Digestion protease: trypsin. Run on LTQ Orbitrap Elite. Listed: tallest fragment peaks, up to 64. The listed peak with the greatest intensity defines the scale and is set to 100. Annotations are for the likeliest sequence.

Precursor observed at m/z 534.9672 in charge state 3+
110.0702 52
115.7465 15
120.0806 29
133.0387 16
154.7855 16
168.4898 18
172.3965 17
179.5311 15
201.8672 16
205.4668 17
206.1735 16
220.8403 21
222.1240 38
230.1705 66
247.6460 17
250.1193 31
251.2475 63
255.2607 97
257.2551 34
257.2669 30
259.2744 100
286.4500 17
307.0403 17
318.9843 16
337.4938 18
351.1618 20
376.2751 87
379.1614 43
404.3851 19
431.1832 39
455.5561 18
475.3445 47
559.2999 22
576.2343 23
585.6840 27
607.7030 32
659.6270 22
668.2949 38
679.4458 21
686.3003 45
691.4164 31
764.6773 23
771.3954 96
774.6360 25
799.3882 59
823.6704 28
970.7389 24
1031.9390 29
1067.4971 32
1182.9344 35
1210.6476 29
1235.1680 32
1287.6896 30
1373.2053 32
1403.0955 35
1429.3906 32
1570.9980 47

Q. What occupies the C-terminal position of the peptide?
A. K (lysine).

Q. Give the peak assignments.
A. 376.2751 is y1 +K(+229.16), 475.3445 is y2 +V, 691.4164 is y4 +SE, 431.1832 is b3 +C(+57.02)RN, 686.3003 is b6 +PAS, 799.3882 is b7 +I, 668.2949 is b6-H2O, 771.3954 is a7, 230.1705 is tag ion

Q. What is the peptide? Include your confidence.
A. C(+57.02)RNPASIISEVK(+229.16)
Estimated probability: 0.99